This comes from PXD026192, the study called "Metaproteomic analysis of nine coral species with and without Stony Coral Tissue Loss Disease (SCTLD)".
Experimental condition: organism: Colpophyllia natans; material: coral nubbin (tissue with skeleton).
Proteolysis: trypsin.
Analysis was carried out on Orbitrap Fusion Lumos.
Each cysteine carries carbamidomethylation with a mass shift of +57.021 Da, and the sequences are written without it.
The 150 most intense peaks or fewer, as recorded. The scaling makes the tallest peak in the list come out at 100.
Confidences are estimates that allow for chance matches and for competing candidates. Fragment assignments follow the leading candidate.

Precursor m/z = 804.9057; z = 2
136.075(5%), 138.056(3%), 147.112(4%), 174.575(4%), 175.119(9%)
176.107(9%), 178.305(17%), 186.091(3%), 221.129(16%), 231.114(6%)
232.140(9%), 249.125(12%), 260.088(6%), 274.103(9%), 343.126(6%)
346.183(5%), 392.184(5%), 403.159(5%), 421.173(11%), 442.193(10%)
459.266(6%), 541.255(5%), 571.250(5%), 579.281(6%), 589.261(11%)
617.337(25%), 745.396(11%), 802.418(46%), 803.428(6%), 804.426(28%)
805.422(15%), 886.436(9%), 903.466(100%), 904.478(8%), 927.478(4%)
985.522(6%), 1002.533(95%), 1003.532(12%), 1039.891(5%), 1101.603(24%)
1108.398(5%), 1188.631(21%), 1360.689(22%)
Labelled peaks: 175.119 y1 +R, 232.140 y2 +G, 346.183 y3 +N, 459.266 y4 +I, 617.337 y6 +GT, 745.396 y7 +Q, 802.418 y8 +G, 903.466 y9 +T, 1002.533 y10 +V, 1101.603 y11 +V, 1188.631 y12 +S, 1360.689 y14 +GD, 249.125 b2 +FT, 421.173 b4 +GD, 886.436 y9-NH3, 231.114 b2-H2O, 403.159 b4-H2O, 589.261 b6-H2O, 221.129 a2, 260.088 GDS internal, 274.103 TGD internal, 803.428 y8 M+1, 1003.532 y10 M+1
Interpretation: FTGDSVVTGQGTINGR (prob. 99%)
Chemical formula: C67H109N21O25
Precursor mass error: +4.0 ppm
Intensity explained: 76%
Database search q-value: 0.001
Observed mass: 1607.797 Da